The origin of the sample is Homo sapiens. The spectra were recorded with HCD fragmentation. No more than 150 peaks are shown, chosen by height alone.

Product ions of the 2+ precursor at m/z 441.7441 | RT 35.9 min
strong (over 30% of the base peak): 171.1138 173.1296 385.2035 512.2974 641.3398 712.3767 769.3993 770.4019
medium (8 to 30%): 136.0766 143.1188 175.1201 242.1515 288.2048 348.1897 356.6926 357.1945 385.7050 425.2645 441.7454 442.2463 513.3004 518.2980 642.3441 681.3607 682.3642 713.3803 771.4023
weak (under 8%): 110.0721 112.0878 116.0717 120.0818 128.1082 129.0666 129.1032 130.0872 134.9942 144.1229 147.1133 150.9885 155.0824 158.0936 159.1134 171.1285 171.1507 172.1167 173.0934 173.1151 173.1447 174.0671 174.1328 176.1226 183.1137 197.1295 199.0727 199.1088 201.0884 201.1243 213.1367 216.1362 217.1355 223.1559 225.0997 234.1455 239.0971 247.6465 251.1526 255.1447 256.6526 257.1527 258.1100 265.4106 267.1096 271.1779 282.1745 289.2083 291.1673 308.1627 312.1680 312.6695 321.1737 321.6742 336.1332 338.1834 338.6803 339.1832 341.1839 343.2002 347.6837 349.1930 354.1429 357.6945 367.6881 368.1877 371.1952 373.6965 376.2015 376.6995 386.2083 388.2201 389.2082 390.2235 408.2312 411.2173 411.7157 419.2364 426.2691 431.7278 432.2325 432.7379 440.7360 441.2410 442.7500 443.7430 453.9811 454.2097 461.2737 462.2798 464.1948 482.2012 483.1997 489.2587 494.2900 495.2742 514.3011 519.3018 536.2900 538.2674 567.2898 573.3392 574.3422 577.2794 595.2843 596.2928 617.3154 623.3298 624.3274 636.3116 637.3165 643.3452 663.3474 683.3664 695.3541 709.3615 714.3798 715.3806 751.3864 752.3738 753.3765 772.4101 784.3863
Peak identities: y1 175.1201 | y2 288.2048 | y3 425.2645 | y4 512.2974 | y4++ 256.6526 | y5 641.3398 | y5++ 321.1737 | y6 712.3767 | y6++ 356.6926 | y7 769.3993 | y7++ 385.2035 | b2 171.1138 | b3 242.1515 | b4 371.1952 | b6 595.2843 | y1-NH3 158.0936 | y2-NH3 271.1779 | y4-H2O 494.2900 | y4-NH3 495.2742 | y4-H2O++ 247.6465 | y5-H2O 623.3298 | y5-H2O++ 312.1680 | y6-NH3 695.3541 | y6-H2O++ 347.6837 | y7-H2O 751.3864 | y7-NH3 752.3738 | y7-H2O++ 376.2015 | b6-H2O 577.2794 | a2 143.1188 | a4 343.2002 | a6 567.2898 | precursor-H2O++ 432.7379 | precursor++ 441.7454 | internal-GA 129.0666 | internal-AE-CO 173.0934 | internal-AE 201.0884 | internal-HL-CO 223.1559 | internal-SH 225.0997 | internal-HL 251.1526 | internal-GAE 258.1100 | internal-ESH-H2O 336.1332 | internal-SHL 338.1834 | internal-ESH 354.1429 | imm H 110.0721 | imm R-NH3 112.0878 | a2 13C 144.1229 | b2 13C 172.1167 | y1 13C 176.1226 | y4++ 13C 257.1527 | y2 13C 289.2083 | y5-H2O++ 13C 312.6695 | y5++ 13C 321.6742 | y6++ 13C 357.1945 | y6++ 13C2 357.6945 | y7-H2O++ 13C 376.6995 | y7++ 13C 385.7050 | y7++ 13C2 386.2083 | y3 13C 426.2691 | precursor++ 13C 442.2463 | precursor++ 13C2 442.7500 | y4 13C 513.3004 | y4 13C2 514.3011 | b6 13C 596.2928 | y5-H2O 13C 624.3274 | y5 13C 642.3441 | y5 13C2 643.3452 | y6 13C 713.3803 | y6 13C2 714.3798 | y6 13C3 715.3806 | y7-NH3 13C 753.3765 | y7 13C 770.4019 | y7 13C2 771.4023 | y7 13C3 772.4101
Likeliest peptide: LGAESHLR
Match probability: 90%
Formula: C37H63N13O12 | Bond coverage: 7 of 7 | Source protein: Centromere protein U (CENPU, Q71F23) | Position in protein: 398-405 | Order not fixed by the main ion series: none